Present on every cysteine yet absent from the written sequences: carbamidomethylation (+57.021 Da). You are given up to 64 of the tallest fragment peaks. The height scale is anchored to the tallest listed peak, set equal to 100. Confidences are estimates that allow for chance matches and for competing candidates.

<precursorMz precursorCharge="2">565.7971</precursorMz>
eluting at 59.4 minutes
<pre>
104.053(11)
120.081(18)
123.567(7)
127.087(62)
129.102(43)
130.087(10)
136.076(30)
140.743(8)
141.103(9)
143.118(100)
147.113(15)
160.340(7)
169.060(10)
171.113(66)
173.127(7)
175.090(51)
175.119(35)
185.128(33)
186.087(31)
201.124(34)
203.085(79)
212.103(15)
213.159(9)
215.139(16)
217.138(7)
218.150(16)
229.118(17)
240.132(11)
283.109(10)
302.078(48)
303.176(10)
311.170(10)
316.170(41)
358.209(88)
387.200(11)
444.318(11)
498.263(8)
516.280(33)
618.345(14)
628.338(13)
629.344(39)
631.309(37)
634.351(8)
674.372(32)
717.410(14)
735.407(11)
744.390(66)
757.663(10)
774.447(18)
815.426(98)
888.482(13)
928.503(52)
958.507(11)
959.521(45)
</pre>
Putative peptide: AMIALDGTPNK
Match confidence: very strong, 99%
Modifications: none
Molecular formula: C48H83N13O16S
Theoretical neutral mass: 1129.5801 Da
Error: -0.4 ppm
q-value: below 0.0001
Precursor neutral mass: 1129.580 Da
Residues the ladder does not order: A1-M2, G7-T8, P9-N10
Marked peaks:
ion	m/z
M immonium	104.053
y1-18	129.102
y1-17	130.087
y1	147.113
a2	175.090
b2	203.085
b3	316.170
y3	358.209
y5-18	498.263
y5	516.280
y6	631.309
y7	744.390
y8	815.426
y9	928.503

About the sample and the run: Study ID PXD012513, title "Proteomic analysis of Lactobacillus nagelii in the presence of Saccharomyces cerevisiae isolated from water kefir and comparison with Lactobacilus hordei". Conditions of this sample: organism: Liquorilactobacillus hordei; strain: TMW 1.1822; material: whole culture cells; treatment: none (single culture); time: 10 hour; medium: water kefir medium. Digestion protease: trypsin. Acquired on Q Exactive HF with HCD.